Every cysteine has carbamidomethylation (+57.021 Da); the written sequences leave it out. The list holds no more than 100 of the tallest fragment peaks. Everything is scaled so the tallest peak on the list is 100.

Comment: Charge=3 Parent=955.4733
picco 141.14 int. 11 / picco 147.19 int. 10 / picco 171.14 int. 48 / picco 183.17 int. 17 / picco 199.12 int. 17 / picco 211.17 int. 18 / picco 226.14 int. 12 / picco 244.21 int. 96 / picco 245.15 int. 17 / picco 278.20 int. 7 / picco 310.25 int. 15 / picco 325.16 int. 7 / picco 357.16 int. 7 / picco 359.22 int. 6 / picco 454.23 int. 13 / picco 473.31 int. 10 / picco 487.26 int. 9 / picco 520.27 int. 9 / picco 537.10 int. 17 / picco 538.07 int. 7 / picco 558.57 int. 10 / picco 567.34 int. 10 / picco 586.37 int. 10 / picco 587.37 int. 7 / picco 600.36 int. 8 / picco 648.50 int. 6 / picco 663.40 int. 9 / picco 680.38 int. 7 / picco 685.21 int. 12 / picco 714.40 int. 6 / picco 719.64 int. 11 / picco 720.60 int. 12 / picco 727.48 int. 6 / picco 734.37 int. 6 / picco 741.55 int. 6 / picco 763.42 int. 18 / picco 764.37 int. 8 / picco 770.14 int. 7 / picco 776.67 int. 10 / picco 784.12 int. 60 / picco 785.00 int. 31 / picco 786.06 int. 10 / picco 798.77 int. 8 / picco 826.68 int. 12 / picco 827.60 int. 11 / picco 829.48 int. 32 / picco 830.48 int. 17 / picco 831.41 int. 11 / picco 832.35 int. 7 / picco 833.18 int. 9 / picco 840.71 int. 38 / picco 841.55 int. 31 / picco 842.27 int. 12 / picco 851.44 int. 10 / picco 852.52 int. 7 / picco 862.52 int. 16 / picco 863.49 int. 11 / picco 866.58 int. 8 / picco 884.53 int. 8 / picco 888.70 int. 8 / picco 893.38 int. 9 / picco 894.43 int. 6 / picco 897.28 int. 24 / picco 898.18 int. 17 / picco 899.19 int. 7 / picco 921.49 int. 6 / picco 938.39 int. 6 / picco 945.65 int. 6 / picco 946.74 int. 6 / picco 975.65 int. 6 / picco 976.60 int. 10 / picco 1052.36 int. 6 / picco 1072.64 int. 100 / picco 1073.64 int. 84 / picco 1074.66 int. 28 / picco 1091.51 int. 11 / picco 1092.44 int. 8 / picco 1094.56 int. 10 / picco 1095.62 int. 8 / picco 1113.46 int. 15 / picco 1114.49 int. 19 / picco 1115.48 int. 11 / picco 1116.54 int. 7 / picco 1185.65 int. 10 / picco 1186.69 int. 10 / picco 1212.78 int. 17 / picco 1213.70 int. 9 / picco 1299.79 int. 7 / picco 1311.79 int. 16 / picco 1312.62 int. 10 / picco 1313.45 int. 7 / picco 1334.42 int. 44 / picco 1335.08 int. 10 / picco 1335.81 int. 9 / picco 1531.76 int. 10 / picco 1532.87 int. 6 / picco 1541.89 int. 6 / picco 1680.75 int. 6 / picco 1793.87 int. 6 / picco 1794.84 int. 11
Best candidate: VVSM(+15.99)DENFHPLNELIPLVYIQDPK + a potassium ion in place of a proton (+37.956 Da) (site open) (prob. 0.90)
Measured neutral mass: 2863.398 Da
Explained peaks:
y9: 1072.64
y2: 244.21
y9 iso1: 1073.64
b13^2+: 784.12
a2: 171.14
b14^2+: 840.71
b7: 829.48
b15^2+: 897.28
y6: 763.42
b2: 199.12
y9^2+: 537.10
b7 iso1: 830.48
y7: 862.52
b9: 1113.46
y2-H2O: 226.14
b12^2+: 719.64
y10: 1185.65
b5: 586.37
y1: 147.19
y4: 487.26
y6 iso1: 764.37
y5: 600.36
y3: 359.22
y13: 1541.89
y8: 975.65
y12^2+: 714.40

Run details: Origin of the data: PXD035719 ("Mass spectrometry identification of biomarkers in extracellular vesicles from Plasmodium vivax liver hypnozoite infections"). Sample details: material: plasma extracellular vesicles. For digestion, trypsin was used. The instrument was Orbitrap Fusion Lumos, and the fragmentation method was HCD. Fragments were measured at unit resolution, so match them within 0.5 m/z.